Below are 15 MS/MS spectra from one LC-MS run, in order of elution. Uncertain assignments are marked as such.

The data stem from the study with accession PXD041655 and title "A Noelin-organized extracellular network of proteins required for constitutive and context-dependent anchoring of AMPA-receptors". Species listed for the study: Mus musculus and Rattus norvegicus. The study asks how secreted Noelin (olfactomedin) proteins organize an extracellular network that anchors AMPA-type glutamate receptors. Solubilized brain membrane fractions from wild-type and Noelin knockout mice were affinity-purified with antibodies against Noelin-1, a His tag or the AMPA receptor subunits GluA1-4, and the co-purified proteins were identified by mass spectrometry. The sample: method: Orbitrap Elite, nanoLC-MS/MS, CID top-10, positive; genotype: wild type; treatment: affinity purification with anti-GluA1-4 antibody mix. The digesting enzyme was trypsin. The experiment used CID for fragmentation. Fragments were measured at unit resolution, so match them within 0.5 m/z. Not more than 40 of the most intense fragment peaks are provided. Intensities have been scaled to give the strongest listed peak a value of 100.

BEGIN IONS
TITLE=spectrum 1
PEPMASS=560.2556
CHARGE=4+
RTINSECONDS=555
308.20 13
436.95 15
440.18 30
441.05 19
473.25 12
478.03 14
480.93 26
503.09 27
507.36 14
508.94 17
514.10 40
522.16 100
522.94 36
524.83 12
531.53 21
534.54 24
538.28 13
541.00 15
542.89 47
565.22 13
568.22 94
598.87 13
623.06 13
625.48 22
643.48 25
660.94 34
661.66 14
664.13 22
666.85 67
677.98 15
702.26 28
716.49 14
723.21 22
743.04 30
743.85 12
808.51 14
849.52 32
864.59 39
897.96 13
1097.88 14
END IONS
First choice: LKGN(deam)KHDDGTQSDSENAGAHR
Confidence: very low
Close rivals: LKGNKHDDGTQ(deam)SDSENAGAHR - very low
These differ only in where the modification sits.
Interpreted peaks under the best match: y4 440.18 | y6 625.48 | y10²⁺ 522.16 | y14²⁺ 723.21 | b10²⁺ 534.54 | b14²⁺ 743.04 | b16²⁺ 864.59

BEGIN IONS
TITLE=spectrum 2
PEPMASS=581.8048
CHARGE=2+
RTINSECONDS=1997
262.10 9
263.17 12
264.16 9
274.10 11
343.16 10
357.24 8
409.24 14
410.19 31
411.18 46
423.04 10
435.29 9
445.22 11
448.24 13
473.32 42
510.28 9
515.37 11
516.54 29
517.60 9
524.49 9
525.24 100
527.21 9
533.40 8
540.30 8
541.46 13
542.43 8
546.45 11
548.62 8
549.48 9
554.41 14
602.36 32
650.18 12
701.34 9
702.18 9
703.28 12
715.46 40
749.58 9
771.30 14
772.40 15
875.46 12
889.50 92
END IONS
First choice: IC(cam)C(pam)LEGLKR
Confidence: fairly high
Modified residues: carbamidomethylation on C2 and propionamide on C3
Calculated mass: 1161.5998 Da
Backbone bonds with an ion: 5 of 8
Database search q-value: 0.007
Interpreted peaks: y4 473.32 | y5 602.36 | y6 715.46 | y7 889.50 | y7²⁺ 445.22 | y8²⁺ 525.24 | b2 274.10 | b3 448.24 | a4 533.40

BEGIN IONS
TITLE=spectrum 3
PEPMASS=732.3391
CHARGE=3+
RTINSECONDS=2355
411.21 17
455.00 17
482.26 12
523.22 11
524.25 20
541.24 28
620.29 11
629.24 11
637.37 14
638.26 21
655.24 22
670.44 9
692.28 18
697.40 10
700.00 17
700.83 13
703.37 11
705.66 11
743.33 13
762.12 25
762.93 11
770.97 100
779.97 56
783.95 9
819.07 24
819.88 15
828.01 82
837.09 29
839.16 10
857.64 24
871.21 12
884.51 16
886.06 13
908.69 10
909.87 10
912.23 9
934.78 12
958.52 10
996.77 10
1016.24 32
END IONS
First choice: NAQNINPSS(-h2o)SQNSQNFATYK
Confidence: very low
Close rivals: NAQNINPSSS(-h2o)QNSQNFATYK - very low; NAQNINPS(-h2o)SSQNSQNFATYK - very low; NAQNINPSSSQNS(-h2o)QNFATYK - very low
These differ only in where the modification sits.
From protein: Glutamate receptor 2 (Gria2, P23819)
Interpreted peaks under the best match: y3 411.21 | y4 482.26 | y5 629.24 | y6 743.33 | y8 958.52 | y14²⁺ 770.97 | y15²⁺ 828.01 | y16²⁺ 884.51 | b5 541.24 | b6 655.24 | b15²⁺ 783.95 | b16²⁺ 857.64 | b5-H2O 523.22 | b5-NH3 524.25 | b6-NH3 638.26 | b19-H2O²⁺ 1016.24

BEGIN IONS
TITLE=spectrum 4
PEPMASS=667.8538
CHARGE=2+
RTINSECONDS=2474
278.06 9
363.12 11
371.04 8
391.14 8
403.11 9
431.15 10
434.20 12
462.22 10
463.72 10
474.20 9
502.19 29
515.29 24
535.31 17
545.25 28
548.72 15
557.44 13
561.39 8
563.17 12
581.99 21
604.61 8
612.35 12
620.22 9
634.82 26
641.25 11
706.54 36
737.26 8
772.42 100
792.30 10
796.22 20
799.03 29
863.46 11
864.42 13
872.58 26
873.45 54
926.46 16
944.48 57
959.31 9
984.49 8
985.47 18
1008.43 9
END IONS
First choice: GYGIATPKGSS(fo)LR
Confidence: medium
Close rivals: GYGIATPKGS(fo)SLR - very low
These differ only in where the modification sits.
Interpreted peaks under the best match: y3 403.11 | y7 772.42 | y8 873.45 | y9 944.48 | b3 278.06 | b4 391.14 | b5 462.22 | b6 563.17 | y9-H2O 926.46 | b6-H2O 545.25 | a4 363.12 | a5 434.20

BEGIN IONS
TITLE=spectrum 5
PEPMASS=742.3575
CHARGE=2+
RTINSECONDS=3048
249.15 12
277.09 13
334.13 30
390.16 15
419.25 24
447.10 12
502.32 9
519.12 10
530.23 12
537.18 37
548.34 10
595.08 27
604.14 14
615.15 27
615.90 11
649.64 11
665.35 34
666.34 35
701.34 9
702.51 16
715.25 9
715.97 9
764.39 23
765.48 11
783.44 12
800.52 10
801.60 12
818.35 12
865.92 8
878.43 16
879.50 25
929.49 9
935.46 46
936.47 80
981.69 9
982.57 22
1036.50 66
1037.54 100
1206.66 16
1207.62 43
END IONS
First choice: FEGLTGNVQ(deam)FNEK
Confidence: medium
Close rivals: FEGLTGNVQFNEK via the M+1 peak - very low
Interpreted peaks under the best match: y3 390.16 | y4 537.18 | y5 666.34 | y7 879.50 | y8 936.47 | y9 1037.54 | y11 1207.62 | b2 277.09 | b3 334.13 | b4 447.10 | b5 548.34 | b8 818.35 | b5-H2O 530.23 | b7-H2O 701.34 | b9-H2O 929.49 | a2 249.15 | a4 419.25

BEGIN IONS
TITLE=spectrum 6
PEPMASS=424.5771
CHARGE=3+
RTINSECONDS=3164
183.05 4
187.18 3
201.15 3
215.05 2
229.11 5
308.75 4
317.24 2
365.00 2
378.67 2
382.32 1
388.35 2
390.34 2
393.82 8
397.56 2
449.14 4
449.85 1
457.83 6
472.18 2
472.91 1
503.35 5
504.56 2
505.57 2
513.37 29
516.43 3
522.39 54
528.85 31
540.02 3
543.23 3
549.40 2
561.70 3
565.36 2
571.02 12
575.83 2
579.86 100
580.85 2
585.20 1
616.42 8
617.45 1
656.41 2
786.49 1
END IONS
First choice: LS(fo)EQGILDKLK
Confidence: fairly high
Modified residues: formylation on S2
Calculated mass: 1270.7133 Da
Backbone bonds with an ion: 8 of 10
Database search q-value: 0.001
Interpreted peaks: y3 388.35 | y4 503.35 | y5 616.42 | y5²⁺ 308.75 | y7 786.49 | y7²⁺ 393.82 | y8²⁺ 457.83 | y9²⁺ 522.39 | y10²⁺ 579.86 | b2 229.11 | b5 543.23 | b6 656.41 | y9-H2O²⁺ 513.37 | y10-H2O²⁺ 571.02 | a2 201.15 | y5 13C 617.45

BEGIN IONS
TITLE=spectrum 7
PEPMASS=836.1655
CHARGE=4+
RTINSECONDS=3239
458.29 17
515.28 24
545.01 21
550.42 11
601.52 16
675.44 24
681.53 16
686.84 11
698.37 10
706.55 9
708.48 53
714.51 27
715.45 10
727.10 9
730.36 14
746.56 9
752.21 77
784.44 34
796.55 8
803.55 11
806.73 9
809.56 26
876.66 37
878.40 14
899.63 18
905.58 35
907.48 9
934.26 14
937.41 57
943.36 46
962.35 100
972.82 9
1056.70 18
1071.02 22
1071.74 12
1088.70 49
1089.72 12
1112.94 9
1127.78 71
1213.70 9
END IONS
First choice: KASN(deam)PAGSGPNHHAPQLSSDSVLPLYSLGPGER
Confidence: low
Close rivals: KASNPAGSGPN(deam)HHAPQLSSDSVLPLYSLGPGER - very low; KASNPAGSGPNHHAPQ(deam)LSSDSVLPLYSLGPGER - very low
These differ only in where the modification sits.
From protein: Adenylate cyclase type 8 (Adcy8, P97490)
Interpreted peaks under the best match: y4 458.29 | y5 515.28 | y8 878.40 | y10 1088.70 | y10²⁺ 545.01 | y11²⁺ 601.52 | b21³⁺ 681.53 | b22²⁺ 1071.02 | b23²⁺ 1127.78 | b24³⁺ 784.44 | b27³⁺ 905.58 | b28³⁺ 943.36 | b29³⁺ 962.35 | b32³⁺ 1056.70 | y7-NH3 698.37 | b8 or b22³⁺ 714.51 | b23³⁺ or y14²⁺ 752.21 | b26³⁺ or b18²⁺ 876.66 | y10 13C 1089.72

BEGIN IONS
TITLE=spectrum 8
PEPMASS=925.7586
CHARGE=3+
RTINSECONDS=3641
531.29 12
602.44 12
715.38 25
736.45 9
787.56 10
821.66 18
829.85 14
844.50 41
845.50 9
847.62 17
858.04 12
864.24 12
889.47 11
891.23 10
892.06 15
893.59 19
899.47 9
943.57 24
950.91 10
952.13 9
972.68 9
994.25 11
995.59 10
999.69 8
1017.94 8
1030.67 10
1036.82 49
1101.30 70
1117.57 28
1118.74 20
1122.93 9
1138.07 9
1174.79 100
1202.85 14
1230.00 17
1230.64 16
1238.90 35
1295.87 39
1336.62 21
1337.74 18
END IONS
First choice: NANQFEGNDRYEGYC(pam)VELAAEIAK
Confidence: fairly high
Modified residues: propionamide on C15
Calculated mass: 2774.2606 Da
Backbone bonds with an ion: 13 of 23
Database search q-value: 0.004
Interpreted peaks: y5 531.29 | y6 602.44 | y7 715.38 | y8 844.50 | y9 943.57 | y10 1117.57 | y15²⁺ 893.59 | y16²⁺ 950.91 | y18²⁺ 1036.82 | y19²⁺ 1101.30 | y20²⁺ 1174.79 | y21²⁺ 1238.90 | y22²⁺ 1295.87 | y22³⁺ 864.24 | b14²⁺ 829.85 | b19²⁺ 1122.93 | y8 13C 845.50 | y10 13C 1118.74

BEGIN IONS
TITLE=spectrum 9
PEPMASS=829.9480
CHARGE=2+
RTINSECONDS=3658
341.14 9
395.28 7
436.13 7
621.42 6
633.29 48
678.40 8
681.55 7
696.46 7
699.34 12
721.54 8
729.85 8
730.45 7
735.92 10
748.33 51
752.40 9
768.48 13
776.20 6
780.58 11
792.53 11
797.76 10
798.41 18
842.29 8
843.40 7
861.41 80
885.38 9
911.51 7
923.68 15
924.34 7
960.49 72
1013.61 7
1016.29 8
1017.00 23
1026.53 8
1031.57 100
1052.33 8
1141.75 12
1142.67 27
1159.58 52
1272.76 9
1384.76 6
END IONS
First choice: GLS(fo)TLQAVLDSAAEKK
Confidence: low
Close rivals: (fo)-GLSTLQAVLDSAAEKK - very low; GLST(fo)LQAVLDSAAEKK - very low
These differ only in where the modification sits.
Interpreted peaks under the best match: y6 633.29 | y7 748.33 | y8 861.41 | y9 960.49 | y10 1031.57 | y11 1159.58 | y12 1272.76 | b7 699.34 | b8 798.41 | b9 911.51 | b10 1026.53 | b14 1384.76 | y7-H2O 730.45 | y10-H2O 1013.61 | y13-H2O²⁺ 678.40 | y14-H2O²⁺ 735.92 | y15-H2O²⁺ 792.53

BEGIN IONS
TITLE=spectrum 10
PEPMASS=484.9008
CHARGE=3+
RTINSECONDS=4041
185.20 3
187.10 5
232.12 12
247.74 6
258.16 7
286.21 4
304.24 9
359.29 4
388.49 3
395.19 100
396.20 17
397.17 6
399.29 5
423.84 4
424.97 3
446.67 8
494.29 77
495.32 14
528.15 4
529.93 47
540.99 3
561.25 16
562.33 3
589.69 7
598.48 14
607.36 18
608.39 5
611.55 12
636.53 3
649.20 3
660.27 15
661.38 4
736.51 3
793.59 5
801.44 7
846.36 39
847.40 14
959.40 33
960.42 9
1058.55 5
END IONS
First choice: AWN(deam)GMVGELVYGR
Confidence: fairly high
Modified residues: deamidation on N3
Calculated mass: 1451.6867 Da
Backbone bonds with an ion: 9 of 12
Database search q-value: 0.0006
Interpreted peaks: y2 232.12 | y3 395.19 | y4 494.29 | y4²⁺ 247.74 | y5 607.36 | y5²⁺ 304.24 | y6 736.51 | y8²⁺ 446.67 | y10²⁺ 540.99 | y11²⁺ 598.48 | b2 258.16 | b5 561.25 | b6 660.27 | b7²⁺ 359.29 | b8 846.36 | b8²⁺ 423.84 | b9 959.40 | b10 1058.55 | b10²⁺ 529.93 | b11²⁺ 611.55 | y3 13C 396.20 | y4 13C 495.32 | b5 13C 562.33 | y5 13C 608.39 | b6 13C 661.38 | b8 13C 847.40 | b9 13C 960.42

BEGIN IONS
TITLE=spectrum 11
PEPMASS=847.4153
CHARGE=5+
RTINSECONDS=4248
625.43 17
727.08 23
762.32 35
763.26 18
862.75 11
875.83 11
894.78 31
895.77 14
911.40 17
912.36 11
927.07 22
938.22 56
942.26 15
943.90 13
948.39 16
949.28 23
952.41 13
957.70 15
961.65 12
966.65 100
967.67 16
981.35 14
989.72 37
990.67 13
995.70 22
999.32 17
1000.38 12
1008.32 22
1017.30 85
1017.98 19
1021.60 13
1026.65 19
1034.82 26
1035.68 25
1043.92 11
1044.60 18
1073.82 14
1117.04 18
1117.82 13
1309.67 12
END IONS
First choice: MFILDKVEGDTC(cam)SLN(deam)EFSITGSTYAPIGEVQKDDKPVK
Confidence: low
Close rivals: MFILDKVEGDTC(cam)SLNEFSITGSTYAPIGEVQKDDKPVK via the M+1 peak - very low; MFILDKVEGDTC(cam)SLNEFSITGSTYAPIGEVQ(deam)KDDKPVK - very low
Interpreted peaks under the best match: y8 957.70 | y13²⁺ 727.08 | y14²⁺ 762.32 | y16²⁺ 894.78 | y17²⁺ 938.22 | y18²⁺ 966.65 | y19²⁺ 1017.30 | y20²⁺ 1073.82 | y21²⁺ 1117.04 | y26³⁺ 942.26 | y27³⁺ 995.70 | b11²⁺ 625.43 | b18²⁺ 1044.60

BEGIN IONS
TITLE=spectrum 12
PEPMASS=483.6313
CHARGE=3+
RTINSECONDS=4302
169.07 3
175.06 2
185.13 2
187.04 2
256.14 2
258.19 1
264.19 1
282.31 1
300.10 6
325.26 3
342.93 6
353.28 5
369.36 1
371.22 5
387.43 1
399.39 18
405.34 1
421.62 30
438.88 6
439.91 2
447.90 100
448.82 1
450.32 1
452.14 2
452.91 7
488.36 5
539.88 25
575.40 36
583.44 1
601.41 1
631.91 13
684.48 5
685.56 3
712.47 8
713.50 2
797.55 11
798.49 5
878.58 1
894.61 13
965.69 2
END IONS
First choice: ADIAIAPLT(-h2o)ITLVR
Confidence: fairly high
Modified residues: dehydration on T9
Calculated mass: 1447.8762 Da
Backbone bonds with an ion: 8 of 13
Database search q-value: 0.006
Interpreted peaks: y4 488.36 | y6 684.48 | y6²⁺ 342.93 | y7 797.55 | y7²⁺ 399.39 | y8 894.61 | y8²⁺ 447.90 | y9 965.69 | y10²⁺ 539.88 | y11²⁺ 575.40 | y12²⁺ 631.91 | b3 300.10 | b4 371.22 | y8-H2O²⁺ 438.88 | b2-H2O 169.07 | b4-H2O 353.28 | y6 13C 685.56 | y7 13C 798.49

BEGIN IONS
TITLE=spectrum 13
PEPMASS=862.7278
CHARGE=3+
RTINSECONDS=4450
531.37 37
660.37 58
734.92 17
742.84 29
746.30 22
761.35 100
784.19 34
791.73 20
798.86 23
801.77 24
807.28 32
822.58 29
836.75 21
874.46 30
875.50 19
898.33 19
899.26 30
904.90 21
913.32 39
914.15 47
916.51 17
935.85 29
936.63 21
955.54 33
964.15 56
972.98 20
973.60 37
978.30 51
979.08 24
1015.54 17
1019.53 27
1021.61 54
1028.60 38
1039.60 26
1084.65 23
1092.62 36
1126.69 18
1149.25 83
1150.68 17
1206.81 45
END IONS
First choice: NRN(deam)GDENYMEFLEVLTEQLDR
Confidence: low
Close rivals: NRNGDEN(deam)YMEFLEVLTEQLDR - very low; N(deam)RNGDENYMEFLEVLTEQLDR - very low
These differ only in where the modification sits.
Interpreted peaks under the best match: y4 531.37 | y5 660.37 | y6 761.35 | y7 874.46 | y8 973.60 | y12²⁺ 746.30 | b12²⁺ 742.84 | b13²⁺ 807.28 | b15²⁺ 913.32 | b16²⁺ 964.15 | b17²⁺ 1028.60 | b18²⁺ 1092.62 | b19²⁺ 1149.25 | b20²⁺ 1206.81 | b17-H2O²⁺ 1019.53 | b15-NH3²⁺ or b15-H2O²⁺ 904.90 | y7 13C 875.50

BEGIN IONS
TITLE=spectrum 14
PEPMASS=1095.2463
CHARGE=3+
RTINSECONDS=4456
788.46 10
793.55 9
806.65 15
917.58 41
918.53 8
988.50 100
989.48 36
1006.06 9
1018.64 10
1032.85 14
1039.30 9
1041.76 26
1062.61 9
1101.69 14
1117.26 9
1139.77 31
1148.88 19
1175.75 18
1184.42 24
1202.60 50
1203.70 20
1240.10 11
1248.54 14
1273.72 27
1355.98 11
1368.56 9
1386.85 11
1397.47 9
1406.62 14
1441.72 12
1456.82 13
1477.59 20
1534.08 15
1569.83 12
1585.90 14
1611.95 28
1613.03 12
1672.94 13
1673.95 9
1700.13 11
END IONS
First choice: RLSNVSSSGS(fo)INLLESPQLATLAEDVTAALAK
Confidence: very low
Close rivals: RLS(fo)NVSSSGSINLLESPQLATLAEDVTAALAK - very low; RLSNVS(fo)SSGSINLLESPQLATLAEDVTAALAK - very low; RLSNVSS(fo)SGSINLLESPQLATLAEDVTAALAK - very low
These differ only in where the modification sits.
Interpreted peaks under the best match: y8 788.46 | y9 917.58 | y10 988.50 | y11 1101.69 | y12 1202.60 | y13 1273.72 | y14 1386.85 | y16 1611.95 | y16²⁺ 806.65 | b14 1456.82 | b15 1585.90 | b15²⁺ 793.55 | b16 1672.94 | b19²⁺ 1006.06 | b20²⁺ 1041.76 | b22²⁺ 1148.88 | b23²⁺ 1184.42 | b26²⁺ 1355.98 | b27²⁺ 1406.62 | b28²⁺ 1441.72 | b29²⁺ 1477.59 | b30²⁺ 1534.08 | y20-H2O²⁺ 1018.64 | b22-H2O²⁺ 1139.77 | b27-H2O²⁺ 1397.47 | y9 13C 918.53 | y10 13C 989.48 | y12 13C 1203.70 | y16 13C 1613.03 | b16 13C 1673.95

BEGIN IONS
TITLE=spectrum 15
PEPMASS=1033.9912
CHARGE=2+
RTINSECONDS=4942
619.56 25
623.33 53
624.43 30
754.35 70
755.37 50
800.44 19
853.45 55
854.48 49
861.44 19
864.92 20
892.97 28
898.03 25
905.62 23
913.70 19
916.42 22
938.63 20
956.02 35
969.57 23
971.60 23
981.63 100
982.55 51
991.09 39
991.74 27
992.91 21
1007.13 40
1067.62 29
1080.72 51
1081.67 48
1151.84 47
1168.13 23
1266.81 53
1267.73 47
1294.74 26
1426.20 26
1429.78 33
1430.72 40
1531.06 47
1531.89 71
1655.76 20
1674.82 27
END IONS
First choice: YTSALTYDAVQVMTEAFR via the M+1 peak
Confidence: medium
Close rivals: YTSALTYDAVQ(deam)VMTEAFR - very low
A deamidated peptide is hard to tell from a heavier isotope of the unmodified one.
Interpreted peaks under the best match: y5 623.33 | y6 754.35 | y7 853.45 | y8 981.63 | y9 1080.72 | y10 1151.84 | y11 1266.81 | y12 1429.78 | y13 1531.06 | b7 800.44 | b6-H2O 619.56 | b10-H2O 1067.62 | b12-H2O 1294.74 | b15-H2O 1655.76 | y8 13C 982.55 | y11 13C 1267.73